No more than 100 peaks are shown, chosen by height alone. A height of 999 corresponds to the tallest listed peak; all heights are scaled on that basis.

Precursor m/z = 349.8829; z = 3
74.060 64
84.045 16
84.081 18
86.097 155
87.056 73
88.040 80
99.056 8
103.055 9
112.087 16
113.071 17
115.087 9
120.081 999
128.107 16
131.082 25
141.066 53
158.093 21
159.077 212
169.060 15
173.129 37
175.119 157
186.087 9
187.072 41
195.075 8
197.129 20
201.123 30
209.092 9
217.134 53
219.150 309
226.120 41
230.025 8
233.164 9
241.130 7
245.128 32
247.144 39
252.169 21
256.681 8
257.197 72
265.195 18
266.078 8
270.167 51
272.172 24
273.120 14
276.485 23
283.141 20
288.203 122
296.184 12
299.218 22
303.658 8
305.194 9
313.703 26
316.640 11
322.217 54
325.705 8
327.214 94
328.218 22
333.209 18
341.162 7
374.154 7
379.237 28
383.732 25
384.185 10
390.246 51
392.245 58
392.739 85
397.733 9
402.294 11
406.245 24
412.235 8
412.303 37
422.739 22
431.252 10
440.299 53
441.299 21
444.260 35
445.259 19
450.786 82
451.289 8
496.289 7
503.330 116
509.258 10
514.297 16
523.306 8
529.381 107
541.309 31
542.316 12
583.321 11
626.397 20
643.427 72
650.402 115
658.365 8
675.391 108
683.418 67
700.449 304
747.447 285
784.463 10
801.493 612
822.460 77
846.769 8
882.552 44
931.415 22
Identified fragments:
* 175.12 = y1 +R
* 288.20 = y2 +L
* 529.38 = y4 +KI
* 265.20 = y4(2+)
* 643.43 = y5 +N
* 322.22 = y5(2+)
* 700.45 = y6 +G
* 801.49 = y7 +T
* 450.79 = y8(2+) +V
* 247.14 = b2 +FV
* 158.09 = y1-17
* 256.68 = y4-17(2+)
* 626.40 = y5-17
* 313.70 = y5-17(2+)
* 683.42 = y6-17
* 784.46 = y7-17
* 392.25 = y7-18(2+)
* 392.74 = y7-17(2+)
* 882.55 = y8-18
* 219.15 = a2
* 131.08 = internal TG-28
* 141.07 = internal TG-18
* 159.08 = internal TG
* 173.13 = internal VT-28
* 201.12 = internal VT
* 273.12 = internal TGN
* 74.06 = immonium T
* 84.08 = immonium K-17
* 86.10 = immonium L/I
* 87.06 = immonium N
* 112.09 = immonium R-17
* 120.08 = immonium F
* 451.29 = y8(2+) 13C
Peptide candidates:
1. FVTGNKILR | 99%
PTMs: none
Share of listed intensity explained: 66%
Cleavages seen: 7 of 8
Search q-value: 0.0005
Source protein: Small ribosomal subunit protein uS15 (RPS13, P62277)
Residues: 65-73
Organism: Homo sapiens
Observed mass: 1046.627 Da

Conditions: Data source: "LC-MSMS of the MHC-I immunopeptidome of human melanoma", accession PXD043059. Derived from Homo sapiens. Sample details: extract: MHC class I immunoprecipitated peptides. Digestion enzyme: none used. The mass spectrometer was orbitrap.